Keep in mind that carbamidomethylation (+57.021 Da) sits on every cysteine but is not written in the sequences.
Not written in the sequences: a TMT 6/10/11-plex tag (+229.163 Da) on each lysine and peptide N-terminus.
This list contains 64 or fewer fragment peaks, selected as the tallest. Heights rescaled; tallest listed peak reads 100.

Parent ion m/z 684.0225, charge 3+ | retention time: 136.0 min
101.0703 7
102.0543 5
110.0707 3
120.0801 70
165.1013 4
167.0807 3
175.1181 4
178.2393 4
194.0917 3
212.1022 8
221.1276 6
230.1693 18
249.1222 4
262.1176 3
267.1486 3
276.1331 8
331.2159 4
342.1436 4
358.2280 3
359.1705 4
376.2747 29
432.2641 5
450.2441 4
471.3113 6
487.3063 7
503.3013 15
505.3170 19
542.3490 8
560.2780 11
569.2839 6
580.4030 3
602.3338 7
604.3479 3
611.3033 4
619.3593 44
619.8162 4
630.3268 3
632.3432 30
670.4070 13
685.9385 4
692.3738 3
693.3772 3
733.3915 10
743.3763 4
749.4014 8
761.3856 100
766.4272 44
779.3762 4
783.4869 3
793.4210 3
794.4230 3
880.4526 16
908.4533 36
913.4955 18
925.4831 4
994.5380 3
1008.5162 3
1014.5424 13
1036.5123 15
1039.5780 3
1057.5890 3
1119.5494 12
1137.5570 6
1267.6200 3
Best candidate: TTAEEFQTFFNEK, confident
Formula: C88[13C]8H142N18[15N]2O29 | Bonds covered: 12 of 12 | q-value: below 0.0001
Interpreted peaks:
Q immonium	101.0703
E immonium	102.0543
F immonium	120.0801
internal TF-CO	221.1276
intact tag	230.1693
internal TF	249.1222
internal FN	262.1176
internal FQ	276.1331
b1	331.2159
y1	376.2747
b2	432.2641
y2-H2O	487.3063
b3	503.3013
y2	505.3170
y3-NH3	602.3338
a4	604.3479
y3	619.3593
b4	632.3432
a5	733.3915
b5-H2O	743.3763
y4-NH3	749.4014
b5	761.3856
y4	766.4272
a6	880.4526
b6	908.4533
y5	913.4955
a7	1008.5162
y6	1014.5424
b7	1036.5123
b8-H2O	1119.5494
b8	1137.5570

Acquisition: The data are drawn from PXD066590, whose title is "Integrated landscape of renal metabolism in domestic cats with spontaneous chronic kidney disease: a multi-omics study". The sample under study is from Felis catus. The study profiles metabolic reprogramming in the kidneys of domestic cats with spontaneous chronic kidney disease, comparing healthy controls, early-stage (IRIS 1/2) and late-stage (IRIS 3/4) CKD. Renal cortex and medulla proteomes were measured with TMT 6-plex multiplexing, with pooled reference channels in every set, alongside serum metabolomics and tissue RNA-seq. Recorded for this sample: material: kidney cortex. Protein digestion was performed with trypsin. Measured on Orbitrap Fusion Lumos.